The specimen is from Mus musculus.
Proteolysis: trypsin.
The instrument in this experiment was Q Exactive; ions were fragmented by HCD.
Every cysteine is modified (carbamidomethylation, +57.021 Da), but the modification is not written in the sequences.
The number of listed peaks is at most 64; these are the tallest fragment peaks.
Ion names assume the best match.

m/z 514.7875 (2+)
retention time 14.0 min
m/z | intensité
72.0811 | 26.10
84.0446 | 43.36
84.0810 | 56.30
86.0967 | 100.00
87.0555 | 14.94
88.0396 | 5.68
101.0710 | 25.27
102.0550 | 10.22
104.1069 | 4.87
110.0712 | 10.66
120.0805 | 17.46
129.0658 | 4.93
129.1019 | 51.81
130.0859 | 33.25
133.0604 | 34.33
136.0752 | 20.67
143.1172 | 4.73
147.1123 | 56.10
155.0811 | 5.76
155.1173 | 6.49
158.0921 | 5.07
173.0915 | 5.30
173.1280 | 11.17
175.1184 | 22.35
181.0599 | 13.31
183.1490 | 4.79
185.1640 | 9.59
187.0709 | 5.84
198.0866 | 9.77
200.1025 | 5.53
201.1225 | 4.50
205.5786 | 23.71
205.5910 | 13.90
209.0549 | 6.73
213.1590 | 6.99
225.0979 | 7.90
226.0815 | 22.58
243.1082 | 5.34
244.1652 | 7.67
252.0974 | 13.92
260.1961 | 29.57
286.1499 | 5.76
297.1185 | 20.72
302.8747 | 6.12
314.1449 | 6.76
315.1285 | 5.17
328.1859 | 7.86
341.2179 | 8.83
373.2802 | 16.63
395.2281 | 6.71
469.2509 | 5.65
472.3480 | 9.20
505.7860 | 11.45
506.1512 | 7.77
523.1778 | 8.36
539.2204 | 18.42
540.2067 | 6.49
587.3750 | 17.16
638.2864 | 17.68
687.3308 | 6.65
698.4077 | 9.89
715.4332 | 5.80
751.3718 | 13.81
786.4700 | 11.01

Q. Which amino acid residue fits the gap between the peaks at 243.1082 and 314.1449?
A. Observed difference: 71.0367. Matching residue: alanine (A). Residue mass: 71.0371.

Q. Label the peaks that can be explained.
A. imm. L/I (86.0967), imm. K-17 (84.0810), y1 (147.1123), y1-18 (129.1019), imm. Q-17 (84.0446), y1-17 (130.0859), y2 (260.1961), imm. V (72.0811), a1 (101.0710), b2-17 (226.0815), b3-17 (297.1185), b5-18 (539.2204), b6-18 (638.2864), y5 (587.3750), y3 (373.2802), imm. N (87.0555), b7-18 (751.3718), precursor-18^2 (505.7860), y7 (786.4700), y6-17 (698.4077), internal-VL-28 (185.1640), y4 (472.3480), b2-18 (225.0979), internal-DVL (328.1859), internal-VL (213.1590), b3 (314.1449), b5-17 (540.2067), y6 (715.4332), a3 (286.1499), imm. D (88.0396), internal-AQ (200.1025), b2 (243.1082), internal-AQD (315.1285)

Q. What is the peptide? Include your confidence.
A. QNAQDVLLK
Est. probability: 0.99

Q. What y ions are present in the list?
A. y1, y2, y3, y4, y5, y6 and y7.

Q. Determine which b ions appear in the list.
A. b2 and b3.

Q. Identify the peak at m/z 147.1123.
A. Identity of m/z 147.1123: y1 - the last residue (K), charge 1+.

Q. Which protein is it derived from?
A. Laminin subunit beta-1 (Lamb1, P02469), residues 1477 to 1485.